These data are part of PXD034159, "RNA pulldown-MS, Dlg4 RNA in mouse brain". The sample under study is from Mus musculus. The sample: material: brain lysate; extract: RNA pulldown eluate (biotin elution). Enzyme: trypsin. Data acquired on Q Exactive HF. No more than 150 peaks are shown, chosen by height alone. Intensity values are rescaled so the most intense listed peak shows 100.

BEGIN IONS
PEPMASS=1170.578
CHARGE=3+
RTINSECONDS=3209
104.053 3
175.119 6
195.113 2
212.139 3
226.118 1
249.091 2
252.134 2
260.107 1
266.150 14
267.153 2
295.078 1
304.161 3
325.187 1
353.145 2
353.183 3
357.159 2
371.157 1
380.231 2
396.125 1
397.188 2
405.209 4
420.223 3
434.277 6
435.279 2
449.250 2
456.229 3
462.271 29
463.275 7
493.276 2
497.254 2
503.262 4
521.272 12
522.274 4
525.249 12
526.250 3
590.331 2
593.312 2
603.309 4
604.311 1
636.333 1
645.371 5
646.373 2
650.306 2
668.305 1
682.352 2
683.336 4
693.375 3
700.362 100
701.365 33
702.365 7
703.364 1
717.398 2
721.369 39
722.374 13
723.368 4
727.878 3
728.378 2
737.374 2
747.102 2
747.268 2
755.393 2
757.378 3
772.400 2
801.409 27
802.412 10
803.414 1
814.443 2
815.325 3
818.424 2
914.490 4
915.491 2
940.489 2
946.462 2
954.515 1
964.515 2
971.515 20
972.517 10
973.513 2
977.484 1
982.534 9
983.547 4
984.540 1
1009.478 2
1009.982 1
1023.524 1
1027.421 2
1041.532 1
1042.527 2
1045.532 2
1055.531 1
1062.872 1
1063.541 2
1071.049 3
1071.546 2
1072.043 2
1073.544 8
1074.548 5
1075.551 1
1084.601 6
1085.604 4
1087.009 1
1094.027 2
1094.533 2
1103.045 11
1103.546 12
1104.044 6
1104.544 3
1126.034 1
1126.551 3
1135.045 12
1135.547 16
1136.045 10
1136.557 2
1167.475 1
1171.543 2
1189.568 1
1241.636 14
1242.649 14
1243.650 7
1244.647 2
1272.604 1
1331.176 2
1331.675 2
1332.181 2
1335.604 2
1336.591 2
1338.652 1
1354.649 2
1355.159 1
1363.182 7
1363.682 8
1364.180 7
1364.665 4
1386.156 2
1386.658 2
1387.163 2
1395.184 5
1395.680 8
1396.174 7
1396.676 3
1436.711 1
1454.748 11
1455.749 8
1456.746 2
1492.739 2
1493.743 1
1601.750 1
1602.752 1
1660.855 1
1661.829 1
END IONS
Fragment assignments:
mz,ion
104.05,imm M
175.12,y1
195.11,internal-PP
226.12,internal-GPA
249.09,internal-TM(+15.99)
252.13,internal-PPG
260.11,b3
266.15,internal-PPA
267.15,internal-PPA isotope
295.08,internal-M(+15.99)M(+15.99)
304.16,y2
353.18,internal-PPGT
357.16,b4
371.16,internal-PDGT
396.13,internal-TM(+15.99)M(+15.99)
397.19,internal-AMPP
405.21,y3
420.22,internal-PAPPG
462.27,internal-PPAPV
463.28,internal-PPAPV isotope
497.25,a6
521.27,internal-PPGTPA
522.27,internal-PPGTPA isotope
525.25,b6
526.25,internal-PPTTE
603.31,y5
604.31,y5 isotope
682.35,y6-H2O
683.34,y6-NH3
693.38,a8
700.36,y6
701.37,y6 isotope
702.37,y6 2nd isotope
703.36,y6 3rd isotope
721.37,b8
722.37,b8 isotope
727.88,y14^2
728.38,y14^2 isotope
801.41,y7
802.41,y7 isotope
803.41,y7 2nd isotope
818.42,b9
914.49,y8
915.49,y8 isotope
971.52,y9
972.52,y9 isotope
973.51,y9 2nd isotope
977.48,y19-CH4SO^2
1009.48,y19^2
1009.98,y19^2 isotope
1055.53,b12-H2O
1073.54,b12
1074.55,b12 isotope
1075.55,b12 2nd isotope
1084.60,y10
1085.60,y10 isotope
1103.05,y22-CH4SO^2
1103.55,y22-CH4SO^2 isotope
1104.04,y22-CH4SO^2 2nd isotope
1104.54,y22-CH4SO^2 3rd isotope
1126.03,y22-H2O^2
1135.05,y22^2
1135.55,y22^2 isotope
1136.05,y22^2 2nd isotope
1136.56,y22^2 3rd isotope
1241.64,b14
1242.65,b14 isotope
1243.65,b14 2nd isotope
1244.65,b14 3rd isotope
1363.18,y28-CH4SO^2
1363.68,y28-CH4SO^2 isotope
1364.18,y28-CH4SO^2 2nd isotope
1395.18,y28^2
1395.68,y28^2 isotope
1396.17,y28^2 2nd isotope
1396.68,y28^2 3rd isotope
1454.75,y14
1455.75,y14 isotope
1456.75,y14 2nd isotope
1660.86,b19
Suggested sequence: GAMPPAPVPPGTPAPPGPATM(+15.99)M(+15.99)PDGTLGLTPPTTER, probability 0.99
Modified residues: oxidation on M21 and oxidation on M22 | Backbone bonds with an ion: 19 of 35 | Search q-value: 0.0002 | From protein: Non-POU domain-containing octamer-binding protein (Nono, Q99K48)